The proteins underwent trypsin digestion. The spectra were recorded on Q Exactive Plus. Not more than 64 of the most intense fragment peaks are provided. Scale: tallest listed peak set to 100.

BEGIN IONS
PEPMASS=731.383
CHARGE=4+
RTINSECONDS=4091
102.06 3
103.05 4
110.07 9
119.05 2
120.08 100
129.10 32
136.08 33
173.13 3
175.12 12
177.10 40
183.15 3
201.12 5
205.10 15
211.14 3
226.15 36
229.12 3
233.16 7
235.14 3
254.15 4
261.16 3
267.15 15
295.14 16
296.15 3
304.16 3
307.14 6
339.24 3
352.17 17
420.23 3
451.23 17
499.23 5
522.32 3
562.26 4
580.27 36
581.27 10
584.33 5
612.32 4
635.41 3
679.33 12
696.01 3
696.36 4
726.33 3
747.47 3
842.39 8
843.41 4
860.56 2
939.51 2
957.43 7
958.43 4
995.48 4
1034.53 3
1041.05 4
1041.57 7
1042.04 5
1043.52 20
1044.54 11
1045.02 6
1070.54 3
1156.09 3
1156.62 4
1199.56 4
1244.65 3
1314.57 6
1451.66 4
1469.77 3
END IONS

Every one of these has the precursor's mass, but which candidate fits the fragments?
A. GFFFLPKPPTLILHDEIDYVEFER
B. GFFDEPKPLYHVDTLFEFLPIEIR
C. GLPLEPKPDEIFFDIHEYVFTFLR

(A)
Matched b and y ions per candidate: 19 for A, 4 for B and 1 for C.

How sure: 0.99
Peaks accounted for:
  102.06 imm. E
  110.07 imm. H
  120.08 imm. F
  136.08 imm. Y
  175.12 y1
  177.10 a2
  183.15 internal LP-CO
  201.12 internal ID-CO
  205.10 b2
  211.14 internal LP
  226.15 internal PK
  229.12 internal ID
  233.16 internal FL-CO
  261.16 internal FL
  267.15 internal FF-CO
  295.14 internal FF
  304.16 y2
  339.24 internal LPK
  352.17 b3
  451.23 y3
  499.23 b4
  562.26 y4-H2O
  580.27 y4
  584.33 a5
  612.32 b5
  635.41 internal PPTLIL
  679.33 y5
  696.01 y17+++
  726.33 y11++
  842.39 y6
  957.43 y7
  1034.53 y17-H2O++
  1041.05 b18++
  1043.52 y17++
  1156.09 y19++
  1199.56 y9
  1314.57 y10
  1451.66 y11